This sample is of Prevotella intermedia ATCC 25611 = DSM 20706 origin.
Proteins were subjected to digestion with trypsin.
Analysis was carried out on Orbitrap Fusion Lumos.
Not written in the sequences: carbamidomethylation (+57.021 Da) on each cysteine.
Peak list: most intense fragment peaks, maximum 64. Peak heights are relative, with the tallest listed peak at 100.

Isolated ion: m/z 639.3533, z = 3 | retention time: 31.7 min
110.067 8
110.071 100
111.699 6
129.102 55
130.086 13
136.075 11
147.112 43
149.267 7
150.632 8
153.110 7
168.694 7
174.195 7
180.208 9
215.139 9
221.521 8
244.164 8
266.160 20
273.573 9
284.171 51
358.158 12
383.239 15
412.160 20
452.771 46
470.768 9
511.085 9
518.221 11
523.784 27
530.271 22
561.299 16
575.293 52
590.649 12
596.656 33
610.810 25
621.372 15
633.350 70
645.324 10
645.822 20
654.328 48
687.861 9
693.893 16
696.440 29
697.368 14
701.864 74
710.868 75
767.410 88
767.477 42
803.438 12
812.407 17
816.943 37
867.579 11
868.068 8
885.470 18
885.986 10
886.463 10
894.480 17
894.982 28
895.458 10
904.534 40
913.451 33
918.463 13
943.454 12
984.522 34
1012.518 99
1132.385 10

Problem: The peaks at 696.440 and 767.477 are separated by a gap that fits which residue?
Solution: A residue mass of 71.037, that of alanine (A), matches the observed gap of 71.037.

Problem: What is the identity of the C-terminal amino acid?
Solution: Lysine [K].

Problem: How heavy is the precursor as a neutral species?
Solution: It is 1915.038 Da, since (m/z − 1.00728) × 3 gives that value.

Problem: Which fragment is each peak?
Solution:
m/z 147.112: y1 +K
m/z 284.171: y2 +H
m/z 383.239: y3 +V
m/z 696.440: y6 +SLL
m/z 767.477: y7 +A
m/z 904.534: y8 +H
m/z 452.771: y8++
m/z 693.893: y13++
m/z 530.271: b4
m/z 812.407: b7 +PGQ
m/z 913.451: b8 +T
m/z 1012.518: b9 +V
m/z 575.293: b10++ +H
m/z 610.810: b11++ +A
m/z 654.328: b12++ +S
m/z 710.868: b13++ +L
m/z 767.410: b14++ +L
m/z 816.943: b15++ +V
m/z 885.470: b16++ +H
m/z 129.102: y1-H2O
m/z 130.086: y1-NH3
m/z 266.160: y2-H2O
m/z 645.324: b12-H2O++
m/z 701.864: b13-H2O++
m/z 984.522: a9
m/z 633.350: precursor-H2O+++
m/z 110.071: immonium H
m/z 136.075: immonium Y

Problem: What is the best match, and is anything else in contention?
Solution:
  (-17.03)-QVYRPGQTVHASLLVHK (99%)

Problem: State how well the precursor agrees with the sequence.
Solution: From the calculated m/z, 639.3549, an error of -2.5 ppm follows.

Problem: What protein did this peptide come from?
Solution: Alpha-2-macroglobulin (CLI71_08720, A0A2A6EEH8), residues 495 to 511 (other genes whose proteins hold it: 12).

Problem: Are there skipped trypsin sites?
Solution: No missed sites.